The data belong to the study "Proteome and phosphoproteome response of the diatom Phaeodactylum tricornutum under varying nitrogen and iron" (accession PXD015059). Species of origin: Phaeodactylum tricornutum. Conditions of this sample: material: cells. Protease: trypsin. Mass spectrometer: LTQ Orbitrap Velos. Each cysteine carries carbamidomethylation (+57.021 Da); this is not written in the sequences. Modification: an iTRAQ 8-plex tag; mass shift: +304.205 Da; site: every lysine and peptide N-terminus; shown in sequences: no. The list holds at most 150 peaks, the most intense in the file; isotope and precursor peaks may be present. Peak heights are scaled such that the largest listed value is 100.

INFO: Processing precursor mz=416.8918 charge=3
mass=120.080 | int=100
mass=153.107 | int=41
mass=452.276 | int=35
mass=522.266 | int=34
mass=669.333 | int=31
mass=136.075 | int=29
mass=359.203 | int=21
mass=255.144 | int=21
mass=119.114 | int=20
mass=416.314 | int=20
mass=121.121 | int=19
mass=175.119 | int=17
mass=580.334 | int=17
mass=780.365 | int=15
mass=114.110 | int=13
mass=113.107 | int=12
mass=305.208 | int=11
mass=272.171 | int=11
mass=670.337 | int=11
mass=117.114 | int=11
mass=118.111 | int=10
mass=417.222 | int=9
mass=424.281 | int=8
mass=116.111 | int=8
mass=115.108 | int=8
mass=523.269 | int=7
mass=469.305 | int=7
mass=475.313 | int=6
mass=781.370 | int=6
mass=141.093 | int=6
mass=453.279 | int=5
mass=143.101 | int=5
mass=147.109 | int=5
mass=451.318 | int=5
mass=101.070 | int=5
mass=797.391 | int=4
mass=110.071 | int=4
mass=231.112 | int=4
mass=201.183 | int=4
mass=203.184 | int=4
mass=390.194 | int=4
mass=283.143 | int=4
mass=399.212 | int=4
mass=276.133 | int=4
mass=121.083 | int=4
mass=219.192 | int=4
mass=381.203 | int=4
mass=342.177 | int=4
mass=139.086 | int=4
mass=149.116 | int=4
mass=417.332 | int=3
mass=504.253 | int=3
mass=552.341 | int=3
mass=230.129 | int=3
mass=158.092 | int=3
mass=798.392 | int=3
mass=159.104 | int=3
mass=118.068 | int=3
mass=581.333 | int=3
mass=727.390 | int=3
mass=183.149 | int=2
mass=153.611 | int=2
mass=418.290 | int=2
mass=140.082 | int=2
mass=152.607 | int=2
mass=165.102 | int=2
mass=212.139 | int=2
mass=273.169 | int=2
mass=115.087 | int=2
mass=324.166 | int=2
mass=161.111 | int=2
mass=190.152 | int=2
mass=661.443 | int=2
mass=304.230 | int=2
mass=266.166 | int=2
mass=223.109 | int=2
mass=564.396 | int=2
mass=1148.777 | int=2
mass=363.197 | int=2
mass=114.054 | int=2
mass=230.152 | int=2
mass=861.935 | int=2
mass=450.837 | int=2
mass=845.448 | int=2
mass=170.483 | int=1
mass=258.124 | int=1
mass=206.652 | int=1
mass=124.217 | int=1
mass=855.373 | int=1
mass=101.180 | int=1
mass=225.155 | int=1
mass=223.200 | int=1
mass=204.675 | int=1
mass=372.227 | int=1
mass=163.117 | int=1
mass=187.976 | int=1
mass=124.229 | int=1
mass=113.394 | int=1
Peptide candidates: {"FQFYSPR": "99%"}
Molecular formula: C53[13C]7H85N14[15N]O14; Theoretical neutral mass: 1247.6606 Da; Mass error: -5.6 ppm; Protein: NAD-dependent epimerase/dehydratase domain-containing protein (PHATRDRAFT_17671, B7FQ48); Precursor neutral mass: 1247.654 Da; Residues whose order the peaks leave open: none
Ion assignments: 175.119 y1 +R, 272.171 y2 +P, 359.203 y3 +S, 522.266 y4 +Y, 669.333 y5 +F, 797.391 y6 +Q, 452.276 b1 +F, 580.334 b2 +Q, 158.092 y1-NH3, 255.144 y2-NH3, 342.177 y3-NH3, 504.253 y4-H2O, 780.365 y6-NH3, 390.194 y6-H2O++, 424.281 a1, 552.341 a2, 276.133 internal-QF, 101.070 immonium Q, 136.075 immonium Y, 113.107 reporter ion, 114.110 reporter ion, 115.108 reporter ion, 116.111 reporter ion, 117.114 reporter ion, 118.111 reporter ion, 119.114 reporter ion, 121.121 reporter ion, 453.279 b1 M+1, 523.269 y4 M+1, 581.333 b2 M+1, 670.337 y5 M+1, 781.370 y6-NH3 M+1, 798.392 y6 M+1